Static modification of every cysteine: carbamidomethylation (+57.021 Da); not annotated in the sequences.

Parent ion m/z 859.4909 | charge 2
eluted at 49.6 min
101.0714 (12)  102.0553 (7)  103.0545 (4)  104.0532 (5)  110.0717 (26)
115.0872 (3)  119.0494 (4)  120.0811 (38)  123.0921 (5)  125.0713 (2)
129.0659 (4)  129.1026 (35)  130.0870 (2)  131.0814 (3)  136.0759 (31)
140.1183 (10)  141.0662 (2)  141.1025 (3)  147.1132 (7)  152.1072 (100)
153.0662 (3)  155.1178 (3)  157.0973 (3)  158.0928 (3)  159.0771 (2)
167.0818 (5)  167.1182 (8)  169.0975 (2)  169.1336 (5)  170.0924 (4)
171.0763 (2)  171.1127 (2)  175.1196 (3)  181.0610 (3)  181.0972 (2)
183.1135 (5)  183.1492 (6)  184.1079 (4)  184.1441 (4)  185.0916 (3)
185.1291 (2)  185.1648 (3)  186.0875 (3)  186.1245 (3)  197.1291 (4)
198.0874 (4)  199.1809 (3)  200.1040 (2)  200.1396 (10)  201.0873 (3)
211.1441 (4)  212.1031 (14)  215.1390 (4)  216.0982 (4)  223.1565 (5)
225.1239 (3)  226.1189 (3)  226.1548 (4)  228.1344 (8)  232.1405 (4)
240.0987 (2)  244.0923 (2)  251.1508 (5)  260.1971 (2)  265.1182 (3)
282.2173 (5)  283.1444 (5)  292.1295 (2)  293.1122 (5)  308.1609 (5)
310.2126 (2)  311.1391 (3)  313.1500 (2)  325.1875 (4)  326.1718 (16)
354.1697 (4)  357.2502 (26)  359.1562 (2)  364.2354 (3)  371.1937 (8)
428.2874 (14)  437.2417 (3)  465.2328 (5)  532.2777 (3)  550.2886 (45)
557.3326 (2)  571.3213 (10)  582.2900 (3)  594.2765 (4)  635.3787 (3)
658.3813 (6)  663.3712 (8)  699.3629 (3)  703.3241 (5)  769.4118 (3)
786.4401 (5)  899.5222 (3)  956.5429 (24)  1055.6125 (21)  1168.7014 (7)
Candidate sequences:
1) (pyro)-QLEK(cr)IVGLQTEAPLK	almost certain
Modified residues: cyclisation to pyroglutamate on the N-terminus and crotonylation on K4 | Calculated mass: 1716.9662 Da | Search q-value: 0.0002 | Protein match: Formate acetyltransferase 1 (pflB, P09373) | Stretches of unproven order: Q1-L2
Labelled peaks:
mz,ion
101.0714,imm(Q)
102.0553,imm(E)
129.1026,y1-18
130.0870,y1-17
147.1132,y1
197.1291,a2
225.1239,b2
260.1971,y2
326.1718,a3
354.1697,b3
357.2502,y3
359.1562,internal QTE
428.2874,y4
532.2777,b4-18
550.2886,b4
557.3326,y5
635.3787,a5
658.3813,y6
663.3712,b5
769.4118,y7-17
786.4401,y7
899.5222,y8
956.5429,y9
1055.6125,y10
1168.7014,y11

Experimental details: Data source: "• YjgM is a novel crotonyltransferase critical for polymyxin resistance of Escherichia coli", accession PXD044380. Species of origin: Escherichia coli. For digestion, trypsin was used. Fragmentation: HCD; instrument: Q Exactive.